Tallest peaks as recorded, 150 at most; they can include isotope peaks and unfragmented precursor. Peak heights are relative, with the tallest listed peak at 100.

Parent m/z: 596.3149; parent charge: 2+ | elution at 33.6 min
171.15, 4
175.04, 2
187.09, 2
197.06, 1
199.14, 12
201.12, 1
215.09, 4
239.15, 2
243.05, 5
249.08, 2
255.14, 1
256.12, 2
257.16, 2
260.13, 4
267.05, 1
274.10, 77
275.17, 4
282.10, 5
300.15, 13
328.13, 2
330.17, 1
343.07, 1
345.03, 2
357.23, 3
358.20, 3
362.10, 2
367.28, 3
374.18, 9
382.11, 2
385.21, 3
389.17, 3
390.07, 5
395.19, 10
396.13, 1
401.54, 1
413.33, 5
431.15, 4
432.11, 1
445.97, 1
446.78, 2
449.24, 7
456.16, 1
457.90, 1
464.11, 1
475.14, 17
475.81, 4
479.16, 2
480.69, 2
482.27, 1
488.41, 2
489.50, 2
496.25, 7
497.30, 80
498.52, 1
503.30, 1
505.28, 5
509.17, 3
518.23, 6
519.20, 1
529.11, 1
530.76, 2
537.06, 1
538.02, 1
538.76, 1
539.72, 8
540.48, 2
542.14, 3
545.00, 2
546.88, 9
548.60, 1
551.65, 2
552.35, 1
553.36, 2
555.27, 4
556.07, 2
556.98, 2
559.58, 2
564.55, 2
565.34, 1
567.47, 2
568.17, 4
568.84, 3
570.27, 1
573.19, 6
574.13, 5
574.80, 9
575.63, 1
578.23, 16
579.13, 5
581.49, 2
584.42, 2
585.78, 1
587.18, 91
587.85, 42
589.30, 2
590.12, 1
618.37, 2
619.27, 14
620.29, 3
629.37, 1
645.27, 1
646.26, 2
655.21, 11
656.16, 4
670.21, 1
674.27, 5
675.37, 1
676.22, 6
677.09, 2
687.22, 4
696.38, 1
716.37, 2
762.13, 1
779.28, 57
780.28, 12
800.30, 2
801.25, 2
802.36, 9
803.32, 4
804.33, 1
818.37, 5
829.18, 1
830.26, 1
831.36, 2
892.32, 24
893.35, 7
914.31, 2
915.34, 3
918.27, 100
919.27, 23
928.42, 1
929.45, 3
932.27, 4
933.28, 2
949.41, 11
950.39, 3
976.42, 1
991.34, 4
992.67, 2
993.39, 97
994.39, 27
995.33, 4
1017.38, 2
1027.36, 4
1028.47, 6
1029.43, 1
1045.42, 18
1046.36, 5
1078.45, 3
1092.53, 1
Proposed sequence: VVTLC(+57.02)NMNIK
Posterior probability: 99%
PTMs: carbamidomethylation on C5; Calculated monoisotopic mass: 1190.6152 Da; Precursor error: +0.1 ppm; Share of listed intensity explained: 50%; Cleavages seen: 9 of 9; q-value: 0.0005
Assigned peaks:
y2 260.13
y3 374.18
y4 505.28
y5 619.27
y6 779.28
y7 892.32
y8 993.39
y8²⁺ 497.30
y9²⁺ 546.88
b2 199.14
b3 300.15
b4 413.33
b5 573.19
b6 687.22
b7 818.37
b9 1045.42
y3-NH3 357.23
b3-H2O 282.10
b4-H2O 395.19
b5-H2O 555.27
b7-H2O 800.30
b7-NH3 801.25
b8-NH3 915.34
b9-H2O 1027.36
b9-NH3 1028.47
a2 171.15
a4 385.21
prec-H2O²⁺ 587.18
b4-H2O 13C 396.13
y5 13C 620.29
y6 13C 780.28
y7 13C 893.35
y8 13C 994.39
b9-NH3 13C 1029.43
b9 13C 1046.36

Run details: Conditions of this sample: run type: standard; material: synthetic tryptic peptide pool. The mass spectrometer used was Orbitrap Fusion ETD, with CID as the fragmentation method. Fragment tolerance: 0.5 m/z. Sample: chemically synthesised peptides.